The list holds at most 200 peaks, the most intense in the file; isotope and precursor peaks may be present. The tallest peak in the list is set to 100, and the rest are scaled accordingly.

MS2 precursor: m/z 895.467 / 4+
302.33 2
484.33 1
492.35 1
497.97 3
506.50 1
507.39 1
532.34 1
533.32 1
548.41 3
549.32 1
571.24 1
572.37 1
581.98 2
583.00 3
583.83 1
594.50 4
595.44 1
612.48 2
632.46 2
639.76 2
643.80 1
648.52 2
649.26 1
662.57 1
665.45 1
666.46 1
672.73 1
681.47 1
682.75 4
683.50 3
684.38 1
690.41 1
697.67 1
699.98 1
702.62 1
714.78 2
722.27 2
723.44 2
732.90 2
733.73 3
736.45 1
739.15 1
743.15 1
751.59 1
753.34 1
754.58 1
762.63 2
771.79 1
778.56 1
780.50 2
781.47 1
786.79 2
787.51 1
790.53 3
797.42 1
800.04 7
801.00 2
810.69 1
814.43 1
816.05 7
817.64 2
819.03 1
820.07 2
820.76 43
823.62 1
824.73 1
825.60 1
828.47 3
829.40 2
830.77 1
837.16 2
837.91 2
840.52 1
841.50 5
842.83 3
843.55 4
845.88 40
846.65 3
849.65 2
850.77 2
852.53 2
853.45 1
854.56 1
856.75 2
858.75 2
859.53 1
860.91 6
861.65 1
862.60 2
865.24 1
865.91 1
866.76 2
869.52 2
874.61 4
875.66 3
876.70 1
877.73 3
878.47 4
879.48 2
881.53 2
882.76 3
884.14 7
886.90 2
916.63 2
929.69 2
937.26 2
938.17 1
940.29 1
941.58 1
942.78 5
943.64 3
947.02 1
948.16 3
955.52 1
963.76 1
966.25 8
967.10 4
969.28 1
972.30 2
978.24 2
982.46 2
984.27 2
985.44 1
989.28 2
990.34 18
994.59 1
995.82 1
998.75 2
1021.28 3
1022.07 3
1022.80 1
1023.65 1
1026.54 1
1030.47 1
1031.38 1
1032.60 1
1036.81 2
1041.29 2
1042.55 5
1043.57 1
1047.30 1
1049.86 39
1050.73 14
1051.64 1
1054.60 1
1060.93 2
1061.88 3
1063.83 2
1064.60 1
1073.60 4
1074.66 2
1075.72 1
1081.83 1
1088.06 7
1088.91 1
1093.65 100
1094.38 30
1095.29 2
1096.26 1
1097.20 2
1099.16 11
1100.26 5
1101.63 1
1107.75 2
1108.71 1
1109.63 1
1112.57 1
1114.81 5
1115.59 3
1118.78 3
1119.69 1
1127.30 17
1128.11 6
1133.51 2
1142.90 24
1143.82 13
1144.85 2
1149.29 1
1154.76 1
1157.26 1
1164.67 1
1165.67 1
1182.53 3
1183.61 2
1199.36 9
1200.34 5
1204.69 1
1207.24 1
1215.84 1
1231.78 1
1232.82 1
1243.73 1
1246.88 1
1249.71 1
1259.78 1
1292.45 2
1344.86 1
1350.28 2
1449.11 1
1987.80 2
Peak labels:
- y18^2, 1021.28
- y19^2 +G, 1049.86
- y20^2 +V, 1099.16
- y21^2 +S, 1142.90
- y22^2 +L, 1199.36
- y28^3, 990.34
- y32^3, 1093.65
- y33^3 +T, 1127.30
- b7, 612.48
- b13, 1182.53
- b20^2, 948.16
- b23^2 +LEV, 1118.78
- b13 iso1, 1183.61
Shortlist:
- SITPGGVAAQDGQLSVGDQILEVGDKPLTGVHYEK (prob. 90%)
Modified residues: none | Calculated mass: 3577.8264 Da | Explained intensity: 32% | Backbone bonds with an ion: 10 of 34 | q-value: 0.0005 | Measured neutral mass: 3577.839 Da | Residues whose order the peaks leave open: S1-I2, P4-V7, A8-Q13, D18-I20, L21-V23, G24-K35

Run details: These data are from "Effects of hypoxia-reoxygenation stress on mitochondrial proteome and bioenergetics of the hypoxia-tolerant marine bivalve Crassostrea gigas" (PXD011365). Sample source (organism): Magallana gigas. The study asks how hypoxia-reoxygenation stress changes mitochondrial function and the mitochondrial proteome and phosphoproteome of the hypoxia-tolerant Pacific oyster. Gill mitochondria from oysters exposed to normoxia (control), 24 h hypoxia, or hypoxia followed by 1 h reoxygenation were analysed. Total mitochondrial proteome (n=3 per condition) and phosphoprotein-enriched fractions (n=5 per condition) were measured. Recorded for this sample: material: gill mitochondria; extract: phosphoprotein-enriched mitochondrial proteins. Digestion of the proteins employed trypsin. Fragment m/z values are accurate only to about 0.5.